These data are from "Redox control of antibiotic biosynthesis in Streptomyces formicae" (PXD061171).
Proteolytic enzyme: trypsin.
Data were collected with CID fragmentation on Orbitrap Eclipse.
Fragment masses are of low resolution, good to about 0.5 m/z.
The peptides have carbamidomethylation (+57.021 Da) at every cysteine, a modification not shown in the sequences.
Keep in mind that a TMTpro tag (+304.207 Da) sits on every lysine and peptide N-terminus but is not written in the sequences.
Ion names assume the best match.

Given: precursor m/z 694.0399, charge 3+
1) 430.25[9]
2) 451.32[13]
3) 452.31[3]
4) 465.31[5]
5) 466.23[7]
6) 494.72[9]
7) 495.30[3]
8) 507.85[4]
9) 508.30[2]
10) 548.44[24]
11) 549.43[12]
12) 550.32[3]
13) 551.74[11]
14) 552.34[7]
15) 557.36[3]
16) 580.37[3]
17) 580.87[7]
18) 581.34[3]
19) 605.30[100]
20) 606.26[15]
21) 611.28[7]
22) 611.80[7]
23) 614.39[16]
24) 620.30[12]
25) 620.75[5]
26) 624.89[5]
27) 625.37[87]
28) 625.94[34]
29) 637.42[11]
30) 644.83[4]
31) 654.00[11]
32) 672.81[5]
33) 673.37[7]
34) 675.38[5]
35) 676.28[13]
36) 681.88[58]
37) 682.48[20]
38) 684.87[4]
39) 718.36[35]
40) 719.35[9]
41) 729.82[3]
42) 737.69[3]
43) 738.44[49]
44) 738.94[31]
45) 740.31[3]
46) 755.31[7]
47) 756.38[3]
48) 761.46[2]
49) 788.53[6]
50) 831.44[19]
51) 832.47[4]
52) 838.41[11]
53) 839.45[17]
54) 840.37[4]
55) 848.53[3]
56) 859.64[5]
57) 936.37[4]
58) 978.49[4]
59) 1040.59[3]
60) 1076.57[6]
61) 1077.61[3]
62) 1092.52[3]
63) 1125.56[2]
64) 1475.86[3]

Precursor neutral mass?
It comes to 2079.098 Da, via (m/z − 1.00728) × 3.

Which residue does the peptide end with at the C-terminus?
It is arginine (R).

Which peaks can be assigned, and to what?
508.30 y4+
605.30 y5+ +P
718.36 y6+ +L
831.44 y7+ +L
978.49 y8+ +F
1092.52 y9+ +N
611.28 y10++ +E
675.38 b4+
788.53 b5+ +I
859.64 b6+ +A
430.25 b6++
494.72 b7++ +E
551.74 b8++ +N
625.37 b9++ +F
681.88 b10++ +L
1475.86 b11+ +L
738.44 b11++
606.26 y5+ isotope
719.35 y6+ isotope
832.47 y7+ isotope

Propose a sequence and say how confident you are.
GLAEIAENFLLPM[Oxidation]GER
How sure: 99%
Not ruled out: n/a

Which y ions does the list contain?
y4, y5, y6, y7, y8, y9 and y10.

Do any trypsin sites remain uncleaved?
Count: 0.